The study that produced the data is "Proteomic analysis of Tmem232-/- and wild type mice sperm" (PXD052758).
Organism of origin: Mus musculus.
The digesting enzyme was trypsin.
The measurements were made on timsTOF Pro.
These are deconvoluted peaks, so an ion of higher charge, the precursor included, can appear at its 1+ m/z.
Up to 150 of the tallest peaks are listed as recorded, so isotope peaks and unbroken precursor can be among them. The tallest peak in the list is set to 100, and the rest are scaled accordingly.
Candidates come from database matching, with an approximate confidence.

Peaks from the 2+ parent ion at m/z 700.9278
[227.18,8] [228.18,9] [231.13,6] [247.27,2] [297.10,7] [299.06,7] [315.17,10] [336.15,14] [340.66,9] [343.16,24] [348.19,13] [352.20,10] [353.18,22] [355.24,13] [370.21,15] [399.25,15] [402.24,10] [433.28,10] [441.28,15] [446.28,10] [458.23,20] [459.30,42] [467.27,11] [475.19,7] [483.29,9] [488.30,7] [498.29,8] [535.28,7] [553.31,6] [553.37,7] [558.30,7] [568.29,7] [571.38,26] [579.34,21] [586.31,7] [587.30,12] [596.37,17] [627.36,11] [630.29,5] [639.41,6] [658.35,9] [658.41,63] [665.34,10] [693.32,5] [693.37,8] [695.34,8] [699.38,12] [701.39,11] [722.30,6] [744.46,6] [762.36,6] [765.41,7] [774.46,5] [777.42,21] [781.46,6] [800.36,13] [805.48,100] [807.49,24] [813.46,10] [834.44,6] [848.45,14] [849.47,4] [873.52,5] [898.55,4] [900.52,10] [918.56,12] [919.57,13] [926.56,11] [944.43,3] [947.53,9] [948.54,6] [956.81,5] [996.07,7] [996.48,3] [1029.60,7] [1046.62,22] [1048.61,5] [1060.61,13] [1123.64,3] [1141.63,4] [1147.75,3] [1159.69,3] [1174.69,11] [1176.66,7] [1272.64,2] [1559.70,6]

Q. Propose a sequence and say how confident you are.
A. LLQQLFSIPLTK (99%)

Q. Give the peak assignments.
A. 227.18: b2, 348.19: internal LFS, 355.24: b3, 370.21: internal LQQ, 483.29: b4, 553.37: y5-H2O, 571.38: y5, 579.34: b5-NH3, 596.37: b5, 658.41: y6, 805.48: y7, 813.46: b7-NH3, 918.56: y8, 919.57: y8 13C, 1029.60: y9-NH3, 1046.62: y9, 1174.69: y10